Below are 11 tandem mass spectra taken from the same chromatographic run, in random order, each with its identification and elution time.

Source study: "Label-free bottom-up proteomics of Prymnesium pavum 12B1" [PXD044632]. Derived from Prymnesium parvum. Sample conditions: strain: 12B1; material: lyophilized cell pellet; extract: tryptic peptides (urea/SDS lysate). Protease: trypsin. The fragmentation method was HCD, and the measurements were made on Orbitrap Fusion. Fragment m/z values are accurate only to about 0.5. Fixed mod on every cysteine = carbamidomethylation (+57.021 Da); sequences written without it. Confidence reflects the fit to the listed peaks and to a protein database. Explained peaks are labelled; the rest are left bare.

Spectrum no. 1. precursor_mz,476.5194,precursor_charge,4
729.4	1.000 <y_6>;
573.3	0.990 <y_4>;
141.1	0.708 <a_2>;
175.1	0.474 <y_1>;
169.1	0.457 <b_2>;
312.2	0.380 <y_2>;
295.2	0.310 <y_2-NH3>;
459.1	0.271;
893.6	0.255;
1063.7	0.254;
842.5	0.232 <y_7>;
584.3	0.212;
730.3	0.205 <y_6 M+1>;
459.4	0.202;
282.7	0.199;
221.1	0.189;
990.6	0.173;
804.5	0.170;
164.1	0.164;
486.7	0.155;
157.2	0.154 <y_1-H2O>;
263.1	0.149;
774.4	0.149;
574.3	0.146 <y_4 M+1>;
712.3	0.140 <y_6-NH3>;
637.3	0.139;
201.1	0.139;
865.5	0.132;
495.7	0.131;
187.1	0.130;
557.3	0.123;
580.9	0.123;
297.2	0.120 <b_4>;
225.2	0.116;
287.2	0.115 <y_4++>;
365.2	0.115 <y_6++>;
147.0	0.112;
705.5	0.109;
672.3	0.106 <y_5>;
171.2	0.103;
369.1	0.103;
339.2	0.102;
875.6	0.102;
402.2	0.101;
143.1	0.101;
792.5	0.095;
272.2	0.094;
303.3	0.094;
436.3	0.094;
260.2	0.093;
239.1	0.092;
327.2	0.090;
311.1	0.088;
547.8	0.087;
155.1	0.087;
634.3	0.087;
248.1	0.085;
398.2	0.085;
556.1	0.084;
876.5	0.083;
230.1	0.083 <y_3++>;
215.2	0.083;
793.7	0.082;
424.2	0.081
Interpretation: APAGIRPPLSTLGVNFHR - 0.99
RT: 79.1 min

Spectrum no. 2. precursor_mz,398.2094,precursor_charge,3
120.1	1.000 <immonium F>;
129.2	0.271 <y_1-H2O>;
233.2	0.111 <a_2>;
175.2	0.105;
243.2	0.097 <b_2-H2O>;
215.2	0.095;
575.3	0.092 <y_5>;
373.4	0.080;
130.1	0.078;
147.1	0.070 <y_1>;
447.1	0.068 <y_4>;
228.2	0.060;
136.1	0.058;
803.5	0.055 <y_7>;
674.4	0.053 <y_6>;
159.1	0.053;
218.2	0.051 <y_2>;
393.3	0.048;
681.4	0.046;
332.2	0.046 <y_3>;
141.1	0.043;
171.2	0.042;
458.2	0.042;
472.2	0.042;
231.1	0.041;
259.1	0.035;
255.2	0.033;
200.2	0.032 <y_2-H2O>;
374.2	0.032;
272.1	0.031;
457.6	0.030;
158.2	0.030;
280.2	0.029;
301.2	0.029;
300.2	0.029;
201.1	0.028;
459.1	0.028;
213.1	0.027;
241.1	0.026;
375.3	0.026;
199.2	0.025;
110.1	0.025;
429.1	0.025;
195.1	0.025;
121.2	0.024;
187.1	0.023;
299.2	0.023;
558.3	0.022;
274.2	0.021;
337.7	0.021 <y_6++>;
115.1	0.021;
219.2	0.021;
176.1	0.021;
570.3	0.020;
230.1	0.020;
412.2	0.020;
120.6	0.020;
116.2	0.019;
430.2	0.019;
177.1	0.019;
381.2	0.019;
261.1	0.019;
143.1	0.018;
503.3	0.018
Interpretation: FLEEVKDNAK - 0.99
RT: 38.0 min

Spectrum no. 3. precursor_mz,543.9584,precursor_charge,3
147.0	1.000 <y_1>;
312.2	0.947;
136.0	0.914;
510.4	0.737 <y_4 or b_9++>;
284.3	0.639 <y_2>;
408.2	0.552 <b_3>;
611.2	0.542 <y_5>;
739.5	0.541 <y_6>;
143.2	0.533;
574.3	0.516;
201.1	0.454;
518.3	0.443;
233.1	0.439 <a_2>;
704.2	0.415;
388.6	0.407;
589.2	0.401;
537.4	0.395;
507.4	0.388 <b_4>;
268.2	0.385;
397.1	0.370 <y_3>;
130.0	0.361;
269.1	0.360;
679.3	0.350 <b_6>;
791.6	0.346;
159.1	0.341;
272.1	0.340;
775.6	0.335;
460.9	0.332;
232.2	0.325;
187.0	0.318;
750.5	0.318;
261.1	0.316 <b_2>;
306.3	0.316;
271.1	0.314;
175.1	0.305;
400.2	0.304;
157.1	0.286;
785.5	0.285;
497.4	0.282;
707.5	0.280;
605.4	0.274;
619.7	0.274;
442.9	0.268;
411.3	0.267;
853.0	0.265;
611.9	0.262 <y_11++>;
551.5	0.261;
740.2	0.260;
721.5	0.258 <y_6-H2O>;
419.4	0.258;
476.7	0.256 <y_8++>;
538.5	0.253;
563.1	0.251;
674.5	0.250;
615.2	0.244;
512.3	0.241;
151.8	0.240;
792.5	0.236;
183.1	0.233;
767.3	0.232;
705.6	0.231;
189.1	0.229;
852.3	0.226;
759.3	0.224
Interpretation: M[Oxidation]LM[Oxidation]VGDVLQTIIHK - 0.99
RT: 102.0 min

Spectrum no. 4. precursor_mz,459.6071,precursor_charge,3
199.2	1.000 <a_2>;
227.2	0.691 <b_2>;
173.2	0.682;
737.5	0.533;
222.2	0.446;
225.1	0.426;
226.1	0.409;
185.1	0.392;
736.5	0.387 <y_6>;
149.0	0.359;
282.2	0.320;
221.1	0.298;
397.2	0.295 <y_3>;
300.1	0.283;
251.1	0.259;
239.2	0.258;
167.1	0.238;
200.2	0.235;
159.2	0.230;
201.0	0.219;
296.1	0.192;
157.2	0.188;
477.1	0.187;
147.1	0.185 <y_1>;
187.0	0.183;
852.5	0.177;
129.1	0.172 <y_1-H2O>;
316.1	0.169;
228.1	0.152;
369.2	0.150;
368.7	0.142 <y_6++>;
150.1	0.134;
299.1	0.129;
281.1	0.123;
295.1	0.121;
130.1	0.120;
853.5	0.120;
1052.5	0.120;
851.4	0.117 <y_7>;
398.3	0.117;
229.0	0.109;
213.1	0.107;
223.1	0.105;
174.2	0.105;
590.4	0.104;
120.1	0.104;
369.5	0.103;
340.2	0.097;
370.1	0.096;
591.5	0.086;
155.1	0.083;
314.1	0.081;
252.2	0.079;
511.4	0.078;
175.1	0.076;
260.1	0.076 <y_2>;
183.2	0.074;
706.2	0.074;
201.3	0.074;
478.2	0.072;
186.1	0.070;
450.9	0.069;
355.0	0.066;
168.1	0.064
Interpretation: LLVSLDPELHLK - 0.99
RT: 89.9 min

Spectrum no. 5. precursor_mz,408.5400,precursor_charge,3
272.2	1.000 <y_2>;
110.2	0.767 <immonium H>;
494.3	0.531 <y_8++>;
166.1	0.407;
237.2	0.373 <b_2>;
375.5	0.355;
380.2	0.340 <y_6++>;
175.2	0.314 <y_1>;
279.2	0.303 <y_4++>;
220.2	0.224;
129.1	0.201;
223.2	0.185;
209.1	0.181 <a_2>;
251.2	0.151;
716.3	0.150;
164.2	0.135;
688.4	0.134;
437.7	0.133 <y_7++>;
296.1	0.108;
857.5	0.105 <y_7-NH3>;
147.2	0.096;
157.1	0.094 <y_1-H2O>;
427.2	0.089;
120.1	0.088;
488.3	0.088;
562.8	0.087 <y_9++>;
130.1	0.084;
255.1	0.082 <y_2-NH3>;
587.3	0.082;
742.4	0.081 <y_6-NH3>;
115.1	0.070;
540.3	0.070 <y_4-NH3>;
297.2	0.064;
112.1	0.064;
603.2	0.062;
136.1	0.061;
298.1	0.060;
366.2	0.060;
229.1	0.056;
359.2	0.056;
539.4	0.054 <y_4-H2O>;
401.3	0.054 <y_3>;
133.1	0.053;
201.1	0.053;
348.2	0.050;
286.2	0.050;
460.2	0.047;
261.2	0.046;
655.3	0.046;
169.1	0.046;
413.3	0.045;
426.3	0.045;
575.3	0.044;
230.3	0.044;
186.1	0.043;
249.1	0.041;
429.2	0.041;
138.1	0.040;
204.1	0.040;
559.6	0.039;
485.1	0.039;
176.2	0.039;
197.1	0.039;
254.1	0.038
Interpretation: VHLDSDREPR - 0.99
RT: 15.5 min

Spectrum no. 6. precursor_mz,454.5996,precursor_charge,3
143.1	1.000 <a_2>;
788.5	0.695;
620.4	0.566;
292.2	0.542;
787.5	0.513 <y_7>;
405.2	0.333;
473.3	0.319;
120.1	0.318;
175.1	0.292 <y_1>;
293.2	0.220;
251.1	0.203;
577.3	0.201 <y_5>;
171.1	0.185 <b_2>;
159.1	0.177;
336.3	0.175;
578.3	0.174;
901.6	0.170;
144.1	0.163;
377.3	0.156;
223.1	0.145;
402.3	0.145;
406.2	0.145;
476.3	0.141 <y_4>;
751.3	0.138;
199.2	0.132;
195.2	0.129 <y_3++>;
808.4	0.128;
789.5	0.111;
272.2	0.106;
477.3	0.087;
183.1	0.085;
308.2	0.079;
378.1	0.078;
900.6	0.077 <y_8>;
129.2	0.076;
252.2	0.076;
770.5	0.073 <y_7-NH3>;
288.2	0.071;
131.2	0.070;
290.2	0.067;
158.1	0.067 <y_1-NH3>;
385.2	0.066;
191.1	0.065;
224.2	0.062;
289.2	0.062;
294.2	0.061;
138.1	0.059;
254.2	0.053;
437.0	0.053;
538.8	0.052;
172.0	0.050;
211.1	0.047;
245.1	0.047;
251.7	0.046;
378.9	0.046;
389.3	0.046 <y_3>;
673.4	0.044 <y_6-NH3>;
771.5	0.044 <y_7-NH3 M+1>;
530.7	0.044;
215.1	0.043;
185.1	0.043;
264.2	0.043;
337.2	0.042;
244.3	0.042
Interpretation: AVPGHLPLTSTLR - 0.99
RT: 62.7 min

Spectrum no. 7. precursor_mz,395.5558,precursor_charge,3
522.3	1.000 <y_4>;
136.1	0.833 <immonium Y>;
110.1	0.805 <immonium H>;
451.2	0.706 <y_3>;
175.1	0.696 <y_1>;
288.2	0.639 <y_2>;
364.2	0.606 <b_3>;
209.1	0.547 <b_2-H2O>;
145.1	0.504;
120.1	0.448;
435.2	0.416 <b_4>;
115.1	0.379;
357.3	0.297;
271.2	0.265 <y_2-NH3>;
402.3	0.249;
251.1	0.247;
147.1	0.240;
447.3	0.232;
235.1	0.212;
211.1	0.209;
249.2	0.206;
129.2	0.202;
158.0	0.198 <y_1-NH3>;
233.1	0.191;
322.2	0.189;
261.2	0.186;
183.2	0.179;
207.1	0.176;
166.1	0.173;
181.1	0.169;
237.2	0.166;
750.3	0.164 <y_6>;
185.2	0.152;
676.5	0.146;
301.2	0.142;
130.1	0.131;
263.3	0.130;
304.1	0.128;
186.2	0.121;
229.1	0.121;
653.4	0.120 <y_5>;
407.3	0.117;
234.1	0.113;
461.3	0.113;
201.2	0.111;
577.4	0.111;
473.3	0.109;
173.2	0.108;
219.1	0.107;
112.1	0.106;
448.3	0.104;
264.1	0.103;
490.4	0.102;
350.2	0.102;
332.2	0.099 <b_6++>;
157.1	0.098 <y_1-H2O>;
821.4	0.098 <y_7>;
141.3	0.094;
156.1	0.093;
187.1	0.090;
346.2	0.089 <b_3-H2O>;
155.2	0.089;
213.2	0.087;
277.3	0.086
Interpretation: LLHAPMAYLR - 0.99
RT: 68.4 min

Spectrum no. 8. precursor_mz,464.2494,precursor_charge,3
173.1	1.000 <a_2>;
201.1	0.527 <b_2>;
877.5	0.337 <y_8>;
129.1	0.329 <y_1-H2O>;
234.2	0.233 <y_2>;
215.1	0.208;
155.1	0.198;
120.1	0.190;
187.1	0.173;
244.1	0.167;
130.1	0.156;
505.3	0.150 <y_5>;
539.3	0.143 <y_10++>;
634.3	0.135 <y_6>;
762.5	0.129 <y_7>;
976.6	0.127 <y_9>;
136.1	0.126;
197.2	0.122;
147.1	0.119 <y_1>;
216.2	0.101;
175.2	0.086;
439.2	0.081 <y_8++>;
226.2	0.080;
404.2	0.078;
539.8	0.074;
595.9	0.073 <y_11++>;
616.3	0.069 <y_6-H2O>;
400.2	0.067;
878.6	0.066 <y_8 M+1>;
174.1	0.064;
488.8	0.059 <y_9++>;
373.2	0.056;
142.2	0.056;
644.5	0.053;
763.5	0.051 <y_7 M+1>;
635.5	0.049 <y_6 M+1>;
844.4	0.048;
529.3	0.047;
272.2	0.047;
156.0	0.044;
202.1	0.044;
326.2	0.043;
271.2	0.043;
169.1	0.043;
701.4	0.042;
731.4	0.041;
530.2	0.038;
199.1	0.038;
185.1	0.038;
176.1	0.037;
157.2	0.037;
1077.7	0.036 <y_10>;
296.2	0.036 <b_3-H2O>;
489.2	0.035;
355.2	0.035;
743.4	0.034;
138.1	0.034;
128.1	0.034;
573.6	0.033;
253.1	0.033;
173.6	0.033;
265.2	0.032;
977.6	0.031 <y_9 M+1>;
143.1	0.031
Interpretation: AEITVDKETGLSK - 0.99
RT: 40.3 min

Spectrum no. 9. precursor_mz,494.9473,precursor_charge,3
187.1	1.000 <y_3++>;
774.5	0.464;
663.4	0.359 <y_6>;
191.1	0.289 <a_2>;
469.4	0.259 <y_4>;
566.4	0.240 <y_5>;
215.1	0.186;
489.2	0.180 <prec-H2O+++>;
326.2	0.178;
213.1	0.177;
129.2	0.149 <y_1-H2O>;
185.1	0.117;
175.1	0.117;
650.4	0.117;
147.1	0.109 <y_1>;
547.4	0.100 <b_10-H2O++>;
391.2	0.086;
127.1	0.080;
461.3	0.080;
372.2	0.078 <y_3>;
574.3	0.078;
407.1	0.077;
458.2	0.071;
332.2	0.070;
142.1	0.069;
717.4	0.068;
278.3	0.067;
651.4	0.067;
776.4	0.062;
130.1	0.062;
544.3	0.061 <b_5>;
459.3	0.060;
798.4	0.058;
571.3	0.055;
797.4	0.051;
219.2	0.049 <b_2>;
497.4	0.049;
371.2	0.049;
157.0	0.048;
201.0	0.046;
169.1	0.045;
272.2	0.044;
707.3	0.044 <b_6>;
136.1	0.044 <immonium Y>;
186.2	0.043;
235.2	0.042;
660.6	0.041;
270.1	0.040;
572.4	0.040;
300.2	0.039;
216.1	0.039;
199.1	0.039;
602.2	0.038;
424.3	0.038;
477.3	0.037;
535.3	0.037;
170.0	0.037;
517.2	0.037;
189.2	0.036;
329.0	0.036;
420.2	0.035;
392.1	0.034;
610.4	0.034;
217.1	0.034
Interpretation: AFPDLYIPPPPKK - 0.99
RT: 81.3 min

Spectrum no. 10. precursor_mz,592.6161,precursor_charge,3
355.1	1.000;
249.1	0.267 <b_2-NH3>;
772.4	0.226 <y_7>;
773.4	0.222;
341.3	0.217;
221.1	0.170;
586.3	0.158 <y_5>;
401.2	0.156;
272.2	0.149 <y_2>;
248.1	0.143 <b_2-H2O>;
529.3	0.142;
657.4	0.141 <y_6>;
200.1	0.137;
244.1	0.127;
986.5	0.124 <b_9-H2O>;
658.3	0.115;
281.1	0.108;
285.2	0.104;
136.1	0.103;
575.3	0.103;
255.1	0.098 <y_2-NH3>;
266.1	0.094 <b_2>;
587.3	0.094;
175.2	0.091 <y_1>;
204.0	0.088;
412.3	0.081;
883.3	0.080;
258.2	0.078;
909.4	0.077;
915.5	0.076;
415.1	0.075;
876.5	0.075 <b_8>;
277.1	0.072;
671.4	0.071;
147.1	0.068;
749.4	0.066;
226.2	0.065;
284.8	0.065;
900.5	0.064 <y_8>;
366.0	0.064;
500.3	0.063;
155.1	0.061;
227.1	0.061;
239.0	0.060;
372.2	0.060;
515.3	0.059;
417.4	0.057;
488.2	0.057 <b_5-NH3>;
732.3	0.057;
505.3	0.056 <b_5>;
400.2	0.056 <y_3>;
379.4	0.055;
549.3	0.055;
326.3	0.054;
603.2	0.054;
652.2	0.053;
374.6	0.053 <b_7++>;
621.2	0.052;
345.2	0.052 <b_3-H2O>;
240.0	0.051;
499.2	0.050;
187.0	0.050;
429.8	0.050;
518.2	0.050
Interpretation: QHPAADQQQDASVQPR - 0.99
RT: 18.7 min

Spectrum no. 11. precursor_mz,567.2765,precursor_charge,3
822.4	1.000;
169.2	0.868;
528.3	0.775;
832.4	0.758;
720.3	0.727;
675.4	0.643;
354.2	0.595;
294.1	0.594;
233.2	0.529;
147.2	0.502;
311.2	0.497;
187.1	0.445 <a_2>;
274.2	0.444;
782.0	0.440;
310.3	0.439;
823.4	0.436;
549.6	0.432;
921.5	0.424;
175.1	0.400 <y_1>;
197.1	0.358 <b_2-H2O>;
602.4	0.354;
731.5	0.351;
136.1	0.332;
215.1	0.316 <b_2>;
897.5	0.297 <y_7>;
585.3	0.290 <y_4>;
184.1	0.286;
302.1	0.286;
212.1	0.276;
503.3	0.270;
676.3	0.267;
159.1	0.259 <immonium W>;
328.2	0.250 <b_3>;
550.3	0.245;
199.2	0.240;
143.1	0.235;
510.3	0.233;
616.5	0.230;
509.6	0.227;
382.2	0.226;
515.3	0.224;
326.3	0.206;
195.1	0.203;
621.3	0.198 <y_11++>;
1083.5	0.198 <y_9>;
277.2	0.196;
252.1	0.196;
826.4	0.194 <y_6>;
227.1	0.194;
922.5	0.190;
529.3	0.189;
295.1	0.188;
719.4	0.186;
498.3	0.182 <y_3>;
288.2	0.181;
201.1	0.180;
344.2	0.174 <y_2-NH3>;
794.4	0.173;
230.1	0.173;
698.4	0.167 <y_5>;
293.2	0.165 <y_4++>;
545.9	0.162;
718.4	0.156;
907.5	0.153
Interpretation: VDLMGTGEAQLSHWR - 0.99
RT: 88.3 min